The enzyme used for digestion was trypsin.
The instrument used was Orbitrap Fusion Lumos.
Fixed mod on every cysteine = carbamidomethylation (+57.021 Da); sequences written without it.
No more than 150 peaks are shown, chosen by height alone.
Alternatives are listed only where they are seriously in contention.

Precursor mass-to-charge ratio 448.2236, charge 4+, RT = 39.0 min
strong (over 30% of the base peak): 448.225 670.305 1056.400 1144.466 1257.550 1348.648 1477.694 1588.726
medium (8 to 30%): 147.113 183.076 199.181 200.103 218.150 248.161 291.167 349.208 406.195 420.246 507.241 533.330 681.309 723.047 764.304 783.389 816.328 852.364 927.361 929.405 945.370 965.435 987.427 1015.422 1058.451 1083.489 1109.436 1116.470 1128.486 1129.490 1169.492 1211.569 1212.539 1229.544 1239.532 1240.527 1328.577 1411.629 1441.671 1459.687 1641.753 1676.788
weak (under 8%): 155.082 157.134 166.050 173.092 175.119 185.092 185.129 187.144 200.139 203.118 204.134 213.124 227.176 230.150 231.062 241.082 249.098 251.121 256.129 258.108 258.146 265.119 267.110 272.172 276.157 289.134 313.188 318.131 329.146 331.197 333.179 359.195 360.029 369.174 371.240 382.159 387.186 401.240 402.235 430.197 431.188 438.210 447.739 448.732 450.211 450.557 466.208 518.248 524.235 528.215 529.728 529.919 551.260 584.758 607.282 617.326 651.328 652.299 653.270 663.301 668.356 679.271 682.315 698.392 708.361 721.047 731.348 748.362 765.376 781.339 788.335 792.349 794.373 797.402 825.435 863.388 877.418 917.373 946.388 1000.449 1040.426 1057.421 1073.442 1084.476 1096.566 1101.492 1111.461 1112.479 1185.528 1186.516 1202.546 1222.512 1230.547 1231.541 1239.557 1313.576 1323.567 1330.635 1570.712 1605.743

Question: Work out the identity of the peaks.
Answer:
mz,ion
147.11,y1 +K
248.16,y2 +T
349.21,y3 +T
420.25,y4 +A
533.33,y5 +L
825.44,y7 +YE
1096.57,y9 +RD
1348.65,y11 +HD
1477.69,y12 +E
1605.74,y13 +Q
1676.79,y14 +A
185.13,b2 +IA
313.19,b3 +Q
965.44,b8
1257.55,b10 +YE
1441.67,b12 +LA
230.15,y2-H2O
331.20,y3-H2O
402.24,y4-H2O
1330.64,y11-H2O
1459.69,y12-H2O
1588.73,y13-NH3
794.37,y13-H2O 2+
1239.53,b10-H2O
1240.53,b10-NH3
157.13,a2
448.23,prec 4+
329.15,internal AQE
466.21,internal AQEH

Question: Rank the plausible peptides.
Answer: IAQEHDRDYELATTK (prob. 0.99)
Probable second peptide in the scan: ILYTDSGK (2+, m/z 448.74): y2 204.13, b2 227.18, y3 291.17, y4 406.20, y5 507.24, y6 670.31, y7 783.39